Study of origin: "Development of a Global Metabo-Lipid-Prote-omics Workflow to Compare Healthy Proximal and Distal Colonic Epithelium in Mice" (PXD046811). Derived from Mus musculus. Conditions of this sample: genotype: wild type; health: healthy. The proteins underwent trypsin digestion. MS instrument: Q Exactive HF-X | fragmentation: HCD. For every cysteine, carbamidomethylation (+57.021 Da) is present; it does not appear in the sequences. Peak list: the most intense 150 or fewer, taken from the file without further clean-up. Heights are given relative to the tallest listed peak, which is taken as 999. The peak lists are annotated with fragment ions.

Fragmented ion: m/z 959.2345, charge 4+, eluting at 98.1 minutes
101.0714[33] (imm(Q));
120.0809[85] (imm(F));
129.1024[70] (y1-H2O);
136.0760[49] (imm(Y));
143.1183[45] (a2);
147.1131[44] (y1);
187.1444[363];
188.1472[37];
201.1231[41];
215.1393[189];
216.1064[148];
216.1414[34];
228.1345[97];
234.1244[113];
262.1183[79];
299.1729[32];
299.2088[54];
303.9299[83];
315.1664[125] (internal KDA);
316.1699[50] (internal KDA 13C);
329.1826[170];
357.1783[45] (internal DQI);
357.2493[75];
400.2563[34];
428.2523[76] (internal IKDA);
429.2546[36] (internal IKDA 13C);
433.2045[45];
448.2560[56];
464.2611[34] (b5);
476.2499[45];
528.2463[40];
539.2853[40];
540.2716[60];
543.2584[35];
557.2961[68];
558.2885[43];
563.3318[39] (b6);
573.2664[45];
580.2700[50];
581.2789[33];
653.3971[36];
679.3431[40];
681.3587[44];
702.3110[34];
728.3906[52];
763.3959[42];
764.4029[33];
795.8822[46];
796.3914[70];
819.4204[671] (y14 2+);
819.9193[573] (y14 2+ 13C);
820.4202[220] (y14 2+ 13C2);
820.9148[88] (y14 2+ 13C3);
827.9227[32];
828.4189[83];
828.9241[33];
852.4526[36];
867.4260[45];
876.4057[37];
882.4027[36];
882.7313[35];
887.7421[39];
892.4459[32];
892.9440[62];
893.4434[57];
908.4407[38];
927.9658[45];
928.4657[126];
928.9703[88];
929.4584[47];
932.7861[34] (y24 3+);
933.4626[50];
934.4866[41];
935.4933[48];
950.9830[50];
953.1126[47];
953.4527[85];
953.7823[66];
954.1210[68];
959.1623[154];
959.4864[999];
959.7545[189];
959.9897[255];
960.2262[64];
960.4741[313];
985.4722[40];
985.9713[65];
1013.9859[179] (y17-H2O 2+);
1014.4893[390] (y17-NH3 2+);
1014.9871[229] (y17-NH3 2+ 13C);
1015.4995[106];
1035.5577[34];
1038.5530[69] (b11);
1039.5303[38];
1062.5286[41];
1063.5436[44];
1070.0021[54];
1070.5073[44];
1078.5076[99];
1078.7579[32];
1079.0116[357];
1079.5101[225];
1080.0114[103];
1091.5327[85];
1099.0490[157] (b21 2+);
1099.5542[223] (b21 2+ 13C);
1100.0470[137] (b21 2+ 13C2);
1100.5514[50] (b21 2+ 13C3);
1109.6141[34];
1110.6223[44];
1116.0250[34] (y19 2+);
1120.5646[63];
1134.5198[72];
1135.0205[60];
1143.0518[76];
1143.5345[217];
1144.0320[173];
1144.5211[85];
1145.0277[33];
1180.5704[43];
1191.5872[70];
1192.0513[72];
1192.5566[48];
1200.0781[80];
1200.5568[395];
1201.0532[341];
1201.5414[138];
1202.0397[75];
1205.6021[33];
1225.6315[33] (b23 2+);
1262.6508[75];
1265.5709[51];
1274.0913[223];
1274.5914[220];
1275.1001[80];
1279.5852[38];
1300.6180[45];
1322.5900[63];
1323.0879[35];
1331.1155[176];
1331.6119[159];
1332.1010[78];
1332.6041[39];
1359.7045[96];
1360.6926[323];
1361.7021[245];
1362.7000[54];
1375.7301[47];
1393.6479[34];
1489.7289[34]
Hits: {"GIVGHVAAFGEPLNIKDAYEDPRFNAEVDQITGYK": "low"}
Neutral mass: 3832.909 Da
Probably co-isolated: TLNFNEEGDAEEAMVDNWRPAQPLK (3+, m/z 958.78): 215.1393 (b2) | 329.1826 (b3) | 357.2493 (y3) | 476.2499 (b4) | 653.3971 (y6)